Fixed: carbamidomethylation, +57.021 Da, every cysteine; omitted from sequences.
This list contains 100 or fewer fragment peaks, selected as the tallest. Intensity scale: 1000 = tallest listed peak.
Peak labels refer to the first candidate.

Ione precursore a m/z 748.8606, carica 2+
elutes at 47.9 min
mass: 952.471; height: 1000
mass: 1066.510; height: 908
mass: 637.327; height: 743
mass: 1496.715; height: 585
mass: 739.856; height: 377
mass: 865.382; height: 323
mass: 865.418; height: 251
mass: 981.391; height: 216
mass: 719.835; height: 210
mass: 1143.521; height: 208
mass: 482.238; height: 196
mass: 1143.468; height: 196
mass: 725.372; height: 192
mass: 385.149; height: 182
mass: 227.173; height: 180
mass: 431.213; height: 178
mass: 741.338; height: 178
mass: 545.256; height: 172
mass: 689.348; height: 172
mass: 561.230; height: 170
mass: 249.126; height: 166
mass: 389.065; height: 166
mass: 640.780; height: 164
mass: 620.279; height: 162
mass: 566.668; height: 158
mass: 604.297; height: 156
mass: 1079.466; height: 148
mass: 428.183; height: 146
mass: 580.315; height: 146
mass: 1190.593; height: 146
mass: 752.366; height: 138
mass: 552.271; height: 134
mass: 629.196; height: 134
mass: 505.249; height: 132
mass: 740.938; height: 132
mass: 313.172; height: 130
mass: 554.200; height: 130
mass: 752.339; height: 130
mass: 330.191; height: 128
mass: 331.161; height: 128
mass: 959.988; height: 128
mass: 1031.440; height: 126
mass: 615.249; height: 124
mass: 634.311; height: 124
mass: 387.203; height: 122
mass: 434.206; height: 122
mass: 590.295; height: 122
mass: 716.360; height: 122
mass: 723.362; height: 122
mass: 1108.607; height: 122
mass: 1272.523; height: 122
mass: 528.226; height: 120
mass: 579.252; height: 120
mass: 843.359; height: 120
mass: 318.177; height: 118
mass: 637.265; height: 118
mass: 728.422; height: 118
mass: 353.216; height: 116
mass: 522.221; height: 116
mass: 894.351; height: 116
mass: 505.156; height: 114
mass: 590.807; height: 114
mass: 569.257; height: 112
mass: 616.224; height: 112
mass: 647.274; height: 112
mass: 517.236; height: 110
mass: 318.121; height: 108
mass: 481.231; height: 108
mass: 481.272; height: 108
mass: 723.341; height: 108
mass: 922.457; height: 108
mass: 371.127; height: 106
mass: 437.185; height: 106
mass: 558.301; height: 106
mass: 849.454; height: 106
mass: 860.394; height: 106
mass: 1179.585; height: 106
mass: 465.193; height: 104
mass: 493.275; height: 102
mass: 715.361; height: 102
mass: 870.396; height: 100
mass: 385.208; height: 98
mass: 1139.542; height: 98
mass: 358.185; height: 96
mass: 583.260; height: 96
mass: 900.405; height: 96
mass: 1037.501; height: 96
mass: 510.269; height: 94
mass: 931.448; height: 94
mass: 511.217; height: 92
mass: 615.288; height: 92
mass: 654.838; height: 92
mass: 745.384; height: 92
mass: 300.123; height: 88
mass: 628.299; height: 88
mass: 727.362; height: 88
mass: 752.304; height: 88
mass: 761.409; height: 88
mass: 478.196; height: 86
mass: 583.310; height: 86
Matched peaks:
318.177  y3 +NGK
580.315  y5 +VY
637.327  y6 +G
752.366  y7 +D
952.471  y9 +SL
1066.510  y10 +N
1179.585  y11 +L
590.295  y11^2
654.838  y12^2 +E
431.213  b4
545.256  b5 +N
745.384  b7 +SL
860.394  b8 +D
689.348  y13-18^2
300.123  b3-18
528.226  b5-17
727.362  b7-18
843.359  b8-17
900.405  b9-17
739.856  p-18^2
1496.715  p
385.208  int. LDGV
434.206  int. GVYN
Best match: TSELNSLDGVYNGK - 99%
Theoretical neutral mass: 1495.7155 Da | Error: -5.9 ppm | Bond coverage: 8 of 13 | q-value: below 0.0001 | Source protein: Hypothetical lipoprotein (Fjoh_1394, A5FK45) | Observed mass: 1495.707 Da | Order not fixed by the main ion series: T1-S2, S6-L7, V10-Y11, N12-K14

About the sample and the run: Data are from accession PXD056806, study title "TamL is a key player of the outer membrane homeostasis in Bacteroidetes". The material is from Flavobacterium johnsoniae. The sample: medium: CYE medium. Protein cleavage by trypsin. The instrument in this experiment was timsTOF Pro.